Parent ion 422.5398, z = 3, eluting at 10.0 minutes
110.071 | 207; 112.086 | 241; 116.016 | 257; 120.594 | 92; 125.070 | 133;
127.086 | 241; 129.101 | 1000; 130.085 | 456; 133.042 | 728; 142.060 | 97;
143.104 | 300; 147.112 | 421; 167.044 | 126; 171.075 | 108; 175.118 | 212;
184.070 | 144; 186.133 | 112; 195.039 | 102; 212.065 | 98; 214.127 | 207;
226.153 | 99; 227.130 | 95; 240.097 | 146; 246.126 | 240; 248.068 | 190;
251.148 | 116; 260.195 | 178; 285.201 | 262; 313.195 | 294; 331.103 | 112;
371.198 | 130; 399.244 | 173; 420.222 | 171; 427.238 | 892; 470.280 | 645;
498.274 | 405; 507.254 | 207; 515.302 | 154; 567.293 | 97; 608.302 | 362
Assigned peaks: 112.086 (imm. R-17), 129.101 (y1-18), 130.085 (y1-17), 133.042 (imm. C(cam)), 147.112 (y1), 186.133 (a1), 214.127 (b1), 248.068 (internal-SC(+57.02)), 260.195 (y2), 285.201 (a2), 313.195 (b2), 399.244 (a3), 420.222 (y3), 427.238 (b3), 470.280 (a4), 498.274 (b4), 507.254 (y4), 608.302 (y5)
Possible sequences: {"(+57.02)-RVNAC(+57.02)TSC(+57.02)IK": "75%", "something unlisted": "25%"}
Neutral mass: 1264.598 Da

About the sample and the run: organism=Streptomyces coelicolor A3(2). Conditions of this sample: strain: A3(2); material: 70S ribosome fraction; genotype: wblC deletion mutant; treatment: tetracycline; dose: 0.25 µg/ml; time: 2 h. Peptides were produced with trypsin as the protease. MS/MS on Q Exactive, fragmentation by HCD.